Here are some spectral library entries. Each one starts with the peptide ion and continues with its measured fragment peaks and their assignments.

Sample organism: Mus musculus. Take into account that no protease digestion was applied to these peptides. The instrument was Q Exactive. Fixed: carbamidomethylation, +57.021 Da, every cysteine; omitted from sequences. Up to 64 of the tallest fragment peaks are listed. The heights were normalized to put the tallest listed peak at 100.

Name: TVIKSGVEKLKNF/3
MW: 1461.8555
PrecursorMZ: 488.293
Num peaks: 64
101.071 8
102.055 7 imm. E
110.072 13
120.081 38 imm. F
128.107 4
129.102 100
130.086 3
136.075 17
147.113 4
155.117 3
166.086 9 y1+
173.128 96 a2+
183.113 3 b2-H2O+
185.165 5
197.164 3
200.139 3
201.123 31 b2+
207.098 3
240.134 4
242.186 13 internal IK
263.102 5 y2-NH3+
280.129 6 y2+
285.228 3
329.218 3 internal IKS
408.224 5 y3+
431.259 4
436.753 3
457.315 3
470.269 3
471.257 3
484.277 3
501.264 4
521.309 5 y4+
529.284 3
596.345 3
614.354 9
742.444 8
760.440 3 y6-H2O+
778.445 5 y6+
804.451 3
856.496 4
874.496 3
984.583 4
1004.541 6 y9-NH3+
1021.564 31 y9+
1071.574 3
1097.674 7
1115.667 4
1132.641 8 y10-NH3+
1149.645 34
1217.728 5
1244.725 9 y11-H2O+
1245.728 9 y11-NH3+
1262.745 76 y11+
1297.798 13
1315.805 8
1361.798 8
1377.745 4
1417.836 8
1418.732 5
1444.846 7
1462.857 58 parent+
1581.795 4
1719.933 5
Probability: 99%